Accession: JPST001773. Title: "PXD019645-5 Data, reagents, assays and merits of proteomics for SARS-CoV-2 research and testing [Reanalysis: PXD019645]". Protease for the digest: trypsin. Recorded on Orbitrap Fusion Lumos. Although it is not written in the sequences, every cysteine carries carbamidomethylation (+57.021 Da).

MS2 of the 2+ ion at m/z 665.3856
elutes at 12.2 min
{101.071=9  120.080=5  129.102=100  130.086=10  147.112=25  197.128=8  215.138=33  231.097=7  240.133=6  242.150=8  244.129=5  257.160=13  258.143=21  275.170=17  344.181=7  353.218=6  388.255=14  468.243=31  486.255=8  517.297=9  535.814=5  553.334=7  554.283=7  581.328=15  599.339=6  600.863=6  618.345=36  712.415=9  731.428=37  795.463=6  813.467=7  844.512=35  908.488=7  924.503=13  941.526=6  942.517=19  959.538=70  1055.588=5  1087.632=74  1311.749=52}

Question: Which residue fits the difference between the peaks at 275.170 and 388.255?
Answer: The gap comes to 113.085. The residue that fits is leucine or isoleucine (L/I), residue mass 113.084.

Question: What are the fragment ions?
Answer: 101.071 (Q immonium), 129.102 (y1-18), 130.086 (y1-17), 147.112 (y1), 215.138 (a2), 231.097 (internal-TE), 242.150 (internal-LQ), 244.129 (internal-KD), 257.160 (y2-18), 258.143 (y2-17), 275.170 (y2), 344.181 (internal-LTE), 353.218 (b3-18), 388.255 (y3), 468.243 (b4-18), 486.255 (b4), 517.297 (y4), 581.328 (b5-18), 599.339 (b5), 600.863 (y10^2+), 618.345 (y5), 731.428 (y6), 795.463 (b7-18), 813.467 (b7), 844.512 (y7), 924.503 (b8-18), 941.526 (y8-18), 942.517 (b8), 959.538 (y8), 1055.588 (b9), 1087.632 (y9)

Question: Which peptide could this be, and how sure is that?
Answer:
1) ELKDLLTELQK 99%

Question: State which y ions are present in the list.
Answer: y1, y2, y3, y4, y5, y6, y7, y8, y9 and y10.

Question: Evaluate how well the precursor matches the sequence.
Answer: Computed m/z 665.3848, giving +1.1 ppm error.

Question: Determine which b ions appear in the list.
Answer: b4, b5, b7, b8 and b9.